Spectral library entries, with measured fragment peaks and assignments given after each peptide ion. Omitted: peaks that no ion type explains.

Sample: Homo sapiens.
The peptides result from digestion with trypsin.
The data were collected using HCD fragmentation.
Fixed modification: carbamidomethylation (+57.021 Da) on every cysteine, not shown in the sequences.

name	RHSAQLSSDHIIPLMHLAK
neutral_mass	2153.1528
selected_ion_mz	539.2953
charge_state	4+
#M/Z  Abundance  Annotation
809.469  100  y7+
560.267  90  b10++
110.072  90  Imm-H
373.848  36  b10+++
290.651  33  b5++
411.541  31  b11+++
405.238  29  y7++
580.295  25  b5+
922.553  25  y8+
452.236  21  b4+
673.350  21  b12++
599.333  17  y5+
616.809  17  b11++
982.467  15  b9+
491.738  14  b9++
592.326  13  PLMHL internal
731.898  12  y13++ isotope
663.364  12  PLMHLA internal
787.938  12  y14++
101.071  11  Imm-Q
731.395  10  y13++
242.150  7  QL internal
468.292  5  y4+
1035.637  5  y9+
129.102  5  y1-H2O+
479.241  4  PLMH internal
843.457  4  y15-NH3++
251.150  4  HI internal
218.150  4  y2+
226.622  4  b4++
225.098  4  HS internal
687.881  4  y12++
424.241  4  a4+
Match confidence: 0.99

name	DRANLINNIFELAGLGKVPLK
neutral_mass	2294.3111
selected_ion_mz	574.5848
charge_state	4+
#M/Z  Abundance  Annotation
570.298  100  b5+
636.389  39  y12++
542.305  35  a5+
911.464  35  b8+
811.535  31  y8+
357.249  31  y3+
683.383  27  b6+
457.215  25  b4+
147.113  23  y1+
882.583  23  y9+
797.427  21  b7+
894.443  12  b8-NH3+
562.852  12  y11++
228.134  12  GLG internal
641.437  12  y6+
390.202  12  IFE internal
1124.701  11  y11+
655.385  7  a6+
807.478  7  y15++ isotope
498.333  7  y10++
806.974  7  y15++
456.235  5  b8++
Match confidence: 0.99

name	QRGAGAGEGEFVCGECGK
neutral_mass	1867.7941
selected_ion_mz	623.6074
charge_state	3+
#M/Z  Abundance  Annotation
710.260  100  y6+
120.081  60  Imm-F
913.413  43  b10+
956.397  41  y8+
809.328  38  y7+
550.229  34  y5+
727.348  22  b8+
129.066  21  GA internal
1060.479  20  b11+
784.370  19  b9+
129.102  17  y1-H2O+
364.165  17  y3+
187.071  17  GE internal
457.211  17  b10++
102.055  15  Imm-E
541.285  14  b6+
147.113  13  y1+
598.305  12  b7+
101.071  11  a1+
405.168  10  y7++
478.702  10  y8++
530.745  9  b11++
1142.458  9  y10+
257.125  8  GAGA internal
130.086  8  y1-NH3+
392.688  8  b9++
133.043  7  Imm-C(cam)
1159.547  7  b12+
159.077  7  GE-CO internal
204.134  7  y2+
885.414  4  a10+
347.102  4  CGE internal
Match confidence: 0.99